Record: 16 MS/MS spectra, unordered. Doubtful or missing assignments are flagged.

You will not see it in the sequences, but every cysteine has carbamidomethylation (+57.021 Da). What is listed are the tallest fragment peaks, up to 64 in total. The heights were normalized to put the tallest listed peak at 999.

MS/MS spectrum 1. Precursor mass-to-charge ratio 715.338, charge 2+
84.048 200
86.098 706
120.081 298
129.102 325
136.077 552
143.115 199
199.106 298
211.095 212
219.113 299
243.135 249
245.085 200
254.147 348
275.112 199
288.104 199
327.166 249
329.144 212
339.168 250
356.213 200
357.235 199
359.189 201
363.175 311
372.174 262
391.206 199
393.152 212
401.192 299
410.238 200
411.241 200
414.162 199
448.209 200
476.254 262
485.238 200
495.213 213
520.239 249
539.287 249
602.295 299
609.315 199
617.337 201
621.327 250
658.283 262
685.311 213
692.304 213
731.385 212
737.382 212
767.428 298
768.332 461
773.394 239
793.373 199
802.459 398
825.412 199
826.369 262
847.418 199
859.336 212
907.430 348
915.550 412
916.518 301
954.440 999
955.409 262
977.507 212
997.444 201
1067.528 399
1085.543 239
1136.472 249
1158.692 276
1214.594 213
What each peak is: no ion series assigned
Proposed sequence: unknown
Neutral mass: 1428.661 Da

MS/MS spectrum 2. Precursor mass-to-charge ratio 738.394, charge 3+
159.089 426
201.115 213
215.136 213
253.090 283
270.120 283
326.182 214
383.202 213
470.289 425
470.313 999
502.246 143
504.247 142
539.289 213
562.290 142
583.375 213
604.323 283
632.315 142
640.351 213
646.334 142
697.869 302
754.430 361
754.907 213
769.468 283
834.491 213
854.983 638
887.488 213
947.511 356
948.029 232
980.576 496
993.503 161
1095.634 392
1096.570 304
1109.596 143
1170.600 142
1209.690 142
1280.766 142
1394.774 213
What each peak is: no ion series assigned
Proposed sequence: unknown
Neutral mass: 2212.160 Da

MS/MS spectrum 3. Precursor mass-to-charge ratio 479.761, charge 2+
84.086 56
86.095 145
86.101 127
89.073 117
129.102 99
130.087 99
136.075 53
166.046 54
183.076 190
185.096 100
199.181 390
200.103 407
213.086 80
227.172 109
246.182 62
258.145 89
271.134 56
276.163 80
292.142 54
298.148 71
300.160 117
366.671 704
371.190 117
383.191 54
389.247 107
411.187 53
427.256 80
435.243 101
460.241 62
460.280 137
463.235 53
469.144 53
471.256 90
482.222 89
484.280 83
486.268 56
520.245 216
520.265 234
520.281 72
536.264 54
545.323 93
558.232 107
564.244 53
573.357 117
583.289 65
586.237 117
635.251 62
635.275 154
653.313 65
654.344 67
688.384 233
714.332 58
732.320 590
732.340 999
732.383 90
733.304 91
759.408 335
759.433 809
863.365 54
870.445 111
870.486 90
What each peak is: 460.280 [y4], 573.357 [y5], 688.384 [y6], 759.433 [y7], 200.103 [b2], 129.102 [y1-H2O], 130.087 [y1-NH3], 258.145 [y2-H2O], 870.445 [y8-NH3], 435.243 [y8-H2O++], 183.076 [b2-NH3], 482.222 [b5-NH3], 471.256 [prec-NH3++], 371.190 [ADLA internal], 427.256 [LALE internal], 86.095 [L/I immonium]
Proposed sequence: AQADLALEK
Posterior probability: 85%
Alternatives: n/a
Calculated mass: 957.5131 Da
Intensity explained: 31%
Neutral mass: 957.507 Da

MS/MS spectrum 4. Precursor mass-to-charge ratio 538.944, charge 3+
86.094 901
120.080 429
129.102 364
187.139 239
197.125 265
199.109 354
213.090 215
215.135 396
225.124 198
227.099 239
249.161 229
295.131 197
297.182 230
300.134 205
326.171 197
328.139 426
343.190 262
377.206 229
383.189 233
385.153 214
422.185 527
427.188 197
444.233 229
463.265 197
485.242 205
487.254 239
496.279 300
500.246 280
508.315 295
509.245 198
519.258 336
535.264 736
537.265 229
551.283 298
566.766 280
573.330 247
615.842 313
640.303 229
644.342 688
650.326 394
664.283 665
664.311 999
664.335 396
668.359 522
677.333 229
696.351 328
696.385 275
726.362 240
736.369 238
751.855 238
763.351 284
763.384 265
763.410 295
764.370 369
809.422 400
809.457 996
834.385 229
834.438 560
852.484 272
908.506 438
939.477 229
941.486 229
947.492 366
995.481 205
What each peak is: no ion series assigned
Proposed sequence: unidentified
Neutral mass: 1613.810 Da

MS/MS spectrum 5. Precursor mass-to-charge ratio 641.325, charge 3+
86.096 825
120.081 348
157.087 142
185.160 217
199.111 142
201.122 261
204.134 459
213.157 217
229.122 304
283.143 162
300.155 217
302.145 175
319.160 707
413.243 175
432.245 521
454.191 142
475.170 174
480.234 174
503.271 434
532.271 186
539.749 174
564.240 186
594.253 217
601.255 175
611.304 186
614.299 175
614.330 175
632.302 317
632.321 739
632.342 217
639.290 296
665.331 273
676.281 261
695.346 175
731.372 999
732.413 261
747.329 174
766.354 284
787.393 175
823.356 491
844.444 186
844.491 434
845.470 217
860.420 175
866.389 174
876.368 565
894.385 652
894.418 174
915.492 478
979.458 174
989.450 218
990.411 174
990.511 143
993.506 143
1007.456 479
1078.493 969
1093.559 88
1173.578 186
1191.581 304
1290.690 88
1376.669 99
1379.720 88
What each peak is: 204.134 [y2], 319.160 [y3], 432.245 [y4], 229.122 [b2], 201.122 [a2], 86.096 [L/I immonium], 120.081 [F immonium]
Proposed sequence: VEEVIDKFNTMAIIDGK
Posterior probability: 45%
Alternatives: n/a
Neutral mass: 1920.953 Da

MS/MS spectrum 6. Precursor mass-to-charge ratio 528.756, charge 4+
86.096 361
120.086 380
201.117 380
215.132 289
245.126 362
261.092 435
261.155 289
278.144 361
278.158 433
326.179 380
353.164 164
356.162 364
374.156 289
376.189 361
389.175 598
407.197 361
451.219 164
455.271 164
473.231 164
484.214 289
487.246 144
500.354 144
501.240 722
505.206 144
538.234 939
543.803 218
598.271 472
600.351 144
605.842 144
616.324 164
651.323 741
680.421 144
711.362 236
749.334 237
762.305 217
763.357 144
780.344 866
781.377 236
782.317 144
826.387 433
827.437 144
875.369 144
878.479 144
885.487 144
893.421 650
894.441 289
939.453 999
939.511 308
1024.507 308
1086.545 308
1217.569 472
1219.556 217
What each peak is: no ion series assigned
Proposed sequence: not identified
Neutral mass: 2110.995 Da

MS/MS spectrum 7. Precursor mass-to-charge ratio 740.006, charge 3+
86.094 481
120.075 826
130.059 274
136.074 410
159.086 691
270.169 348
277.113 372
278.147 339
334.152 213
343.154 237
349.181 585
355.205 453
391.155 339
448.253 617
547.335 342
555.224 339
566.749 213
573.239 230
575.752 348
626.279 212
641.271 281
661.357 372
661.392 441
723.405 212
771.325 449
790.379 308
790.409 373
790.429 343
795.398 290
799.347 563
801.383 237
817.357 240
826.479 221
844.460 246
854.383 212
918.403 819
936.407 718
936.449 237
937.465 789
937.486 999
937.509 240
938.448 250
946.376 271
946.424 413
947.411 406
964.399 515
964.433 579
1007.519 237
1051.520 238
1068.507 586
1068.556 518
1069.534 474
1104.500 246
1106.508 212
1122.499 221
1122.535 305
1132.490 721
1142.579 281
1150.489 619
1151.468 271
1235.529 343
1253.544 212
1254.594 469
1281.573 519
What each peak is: 448.253 [y4], 547.335 [y5], 790.409 [y7], 937.486 [y8], 1068.507 [y9], 1254.594 [y10], 817.357 [b7], 964.399 [b8], 1150.489 [b9], 575.752 [b9++], 641.271 [b10++], 555.224 [b5-H2O], 799.347 [b7-H2O], 1132.490 [b9-H2O], 566.749 [b9-H2O++], 1122.499 [a9]
Proposed sequence: EGDDRPFFWMFENVVAMK
Posterior probability: 90%
Alternatives: n/a
Calculated mass: 2217.0023 Da
Intensity explained: 29%
Neutral mass: 2216.996 Da

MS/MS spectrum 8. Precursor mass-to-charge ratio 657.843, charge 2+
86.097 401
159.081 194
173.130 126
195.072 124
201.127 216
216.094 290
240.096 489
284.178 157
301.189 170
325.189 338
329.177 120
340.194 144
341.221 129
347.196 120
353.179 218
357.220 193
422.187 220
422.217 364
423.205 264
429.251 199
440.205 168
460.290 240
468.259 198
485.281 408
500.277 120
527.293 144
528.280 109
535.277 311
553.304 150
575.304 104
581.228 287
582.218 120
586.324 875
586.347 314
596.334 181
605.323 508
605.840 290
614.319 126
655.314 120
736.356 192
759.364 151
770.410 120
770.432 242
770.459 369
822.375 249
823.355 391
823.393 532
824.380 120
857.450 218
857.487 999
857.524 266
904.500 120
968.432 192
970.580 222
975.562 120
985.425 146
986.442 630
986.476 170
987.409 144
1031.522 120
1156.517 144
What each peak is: no ion series assigned
Proposed sequence: no peptide assigned
Neutral mass: 1313.671 Da

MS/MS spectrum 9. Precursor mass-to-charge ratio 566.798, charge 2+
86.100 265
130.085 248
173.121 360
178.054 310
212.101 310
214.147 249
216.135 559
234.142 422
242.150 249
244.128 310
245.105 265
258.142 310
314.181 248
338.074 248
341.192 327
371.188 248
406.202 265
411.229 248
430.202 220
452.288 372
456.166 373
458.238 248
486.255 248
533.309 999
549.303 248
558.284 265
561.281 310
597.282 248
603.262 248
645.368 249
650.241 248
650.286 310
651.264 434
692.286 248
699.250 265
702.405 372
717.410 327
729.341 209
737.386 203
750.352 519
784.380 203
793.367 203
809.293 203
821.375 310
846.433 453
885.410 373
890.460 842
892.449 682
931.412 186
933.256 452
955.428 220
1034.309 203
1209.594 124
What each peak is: no ion series assigned
Proposed sequence: no confident match
Neutral mass: 1131.581 Da

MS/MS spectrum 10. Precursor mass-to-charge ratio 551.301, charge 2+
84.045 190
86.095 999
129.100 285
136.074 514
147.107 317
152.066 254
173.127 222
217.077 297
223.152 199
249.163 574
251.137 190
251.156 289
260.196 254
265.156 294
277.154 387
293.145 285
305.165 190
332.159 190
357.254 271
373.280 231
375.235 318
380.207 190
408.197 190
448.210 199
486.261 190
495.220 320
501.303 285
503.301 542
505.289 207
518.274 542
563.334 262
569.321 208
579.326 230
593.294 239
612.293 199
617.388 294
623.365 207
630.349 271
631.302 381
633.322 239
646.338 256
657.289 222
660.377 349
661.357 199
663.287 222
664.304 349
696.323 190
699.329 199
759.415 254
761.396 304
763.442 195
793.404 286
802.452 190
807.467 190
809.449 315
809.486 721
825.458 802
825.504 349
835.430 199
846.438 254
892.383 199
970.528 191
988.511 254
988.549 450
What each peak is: no ion series assigned
Proposed sequence: not identified
Neutral mass: 1100.587 Da

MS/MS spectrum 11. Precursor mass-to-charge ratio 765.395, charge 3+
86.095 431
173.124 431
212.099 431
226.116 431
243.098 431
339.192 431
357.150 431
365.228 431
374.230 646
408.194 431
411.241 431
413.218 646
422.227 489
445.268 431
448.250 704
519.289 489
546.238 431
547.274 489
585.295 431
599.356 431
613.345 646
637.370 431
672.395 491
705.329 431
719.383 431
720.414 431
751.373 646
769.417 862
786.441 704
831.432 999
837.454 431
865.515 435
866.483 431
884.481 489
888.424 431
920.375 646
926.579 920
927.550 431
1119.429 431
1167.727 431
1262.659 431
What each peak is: no ion series assigned
Proposed sequence: no peptide assigned
Neutral mass: 2293.163 Da

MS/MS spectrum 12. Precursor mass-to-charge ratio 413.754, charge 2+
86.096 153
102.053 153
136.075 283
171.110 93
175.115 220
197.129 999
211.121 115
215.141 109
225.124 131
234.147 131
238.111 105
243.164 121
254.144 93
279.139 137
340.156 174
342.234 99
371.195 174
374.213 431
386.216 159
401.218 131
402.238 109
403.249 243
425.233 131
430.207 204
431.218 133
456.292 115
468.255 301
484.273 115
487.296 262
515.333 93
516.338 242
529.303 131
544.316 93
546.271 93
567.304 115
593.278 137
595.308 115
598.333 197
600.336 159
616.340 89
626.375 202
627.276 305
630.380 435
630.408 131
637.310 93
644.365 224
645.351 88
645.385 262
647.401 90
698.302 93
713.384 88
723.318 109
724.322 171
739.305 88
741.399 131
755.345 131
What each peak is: no ion series assigned
Proposed sequence: none found
Neutral mass: 825.493 Da

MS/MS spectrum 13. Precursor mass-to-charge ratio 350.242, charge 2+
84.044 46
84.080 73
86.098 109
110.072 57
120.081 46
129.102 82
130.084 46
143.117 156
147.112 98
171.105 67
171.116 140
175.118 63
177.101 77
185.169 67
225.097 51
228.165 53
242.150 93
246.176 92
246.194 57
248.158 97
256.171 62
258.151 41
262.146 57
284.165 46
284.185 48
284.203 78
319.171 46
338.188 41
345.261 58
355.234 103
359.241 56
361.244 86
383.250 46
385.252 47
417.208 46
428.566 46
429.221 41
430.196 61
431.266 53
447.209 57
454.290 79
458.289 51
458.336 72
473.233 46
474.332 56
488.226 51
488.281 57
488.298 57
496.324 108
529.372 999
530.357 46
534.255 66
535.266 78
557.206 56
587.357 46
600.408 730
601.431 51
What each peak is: 147.112 [y1], 458.336 [y4], 529.372 [y5], 600.408 [y6], 171.116 [b2], 242.150 [b3], 355.234 [b4], 129.102 [y1-H2O], 130.084 [y1-NH3], 143.117 [a2], 84.080 [K-NH3 immonium], 86.098 [L/I immonium]
Proposed sequence: VAAIVVK
Posterior probability: 70%
Alternatives: n/a
Neutral mass: 698.469 Da

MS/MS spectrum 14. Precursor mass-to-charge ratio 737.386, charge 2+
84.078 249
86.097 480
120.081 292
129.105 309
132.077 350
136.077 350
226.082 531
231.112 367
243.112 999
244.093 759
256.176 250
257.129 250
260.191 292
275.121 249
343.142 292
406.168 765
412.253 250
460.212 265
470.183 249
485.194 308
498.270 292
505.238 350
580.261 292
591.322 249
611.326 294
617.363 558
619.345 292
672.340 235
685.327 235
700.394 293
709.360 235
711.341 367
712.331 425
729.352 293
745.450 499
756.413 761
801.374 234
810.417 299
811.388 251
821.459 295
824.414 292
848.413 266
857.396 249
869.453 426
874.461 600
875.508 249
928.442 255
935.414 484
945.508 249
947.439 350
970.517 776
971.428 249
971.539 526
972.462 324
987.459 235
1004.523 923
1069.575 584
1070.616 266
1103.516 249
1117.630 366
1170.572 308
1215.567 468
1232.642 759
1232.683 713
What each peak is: no ion series assigned
Proposed sequence: no reliable match
Neutral mass: 1472.757 Da

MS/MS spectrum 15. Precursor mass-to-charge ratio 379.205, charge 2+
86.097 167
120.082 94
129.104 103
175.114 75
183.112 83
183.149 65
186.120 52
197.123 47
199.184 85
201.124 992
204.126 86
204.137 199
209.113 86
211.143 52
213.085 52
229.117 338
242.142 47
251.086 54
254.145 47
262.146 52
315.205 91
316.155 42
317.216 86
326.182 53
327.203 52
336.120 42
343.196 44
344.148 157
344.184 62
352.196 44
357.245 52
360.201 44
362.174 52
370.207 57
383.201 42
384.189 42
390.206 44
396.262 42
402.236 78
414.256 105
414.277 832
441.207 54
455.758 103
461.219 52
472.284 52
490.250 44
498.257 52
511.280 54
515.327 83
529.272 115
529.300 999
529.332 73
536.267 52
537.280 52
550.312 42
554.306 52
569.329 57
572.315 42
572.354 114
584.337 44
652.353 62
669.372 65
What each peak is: 204.137 [y2], 317.216 [y3], 414.277 [y4], 529.300 [y5], 229.117 [b2], 344.148 [b3], 441.207 [b4], 129.104 [y1-H2O], 396.262 [y4-H2O], 511.280 [y5-H2O], 536.267 [b5-H2O], 201.124 [a2], 316.155 [a3], 370.207 [prec-H2O++], 86.097 [L/I immonium]
Proposed sequence: DLDPIGK
Posterior probability: 35%
Alternatives: n/a
Neutral mass: 756.395 Da

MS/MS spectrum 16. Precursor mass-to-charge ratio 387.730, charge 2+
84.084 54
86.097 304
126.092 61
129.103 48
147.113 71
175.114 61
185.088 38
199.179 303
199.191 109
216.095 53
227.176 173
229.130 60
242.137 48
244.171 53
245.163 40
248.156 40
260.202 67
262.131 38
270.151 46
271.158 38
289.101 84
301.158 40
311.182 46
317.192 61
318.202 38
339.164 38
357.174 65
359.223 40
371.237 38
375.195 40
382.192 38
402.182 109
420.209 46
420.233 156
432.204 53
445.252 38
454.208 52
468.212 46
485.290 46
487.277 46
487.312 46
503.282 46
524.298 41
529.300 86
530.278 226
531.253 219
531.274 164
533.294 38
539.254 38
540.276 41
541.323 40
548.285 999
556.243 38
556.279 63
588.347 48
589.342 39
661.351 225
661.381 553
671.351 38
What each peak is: no ion series assigned
Proposed sequence: unassigned
Neutral mass: 773.445 Da

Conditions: The sample is from Homo sapiens. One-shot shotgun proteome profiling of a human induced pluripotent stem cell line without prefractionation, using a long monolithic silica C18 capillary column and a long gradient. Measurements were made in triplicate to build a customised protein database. The digestion used trypsin. Acquisition was done on TripleTOF 5600.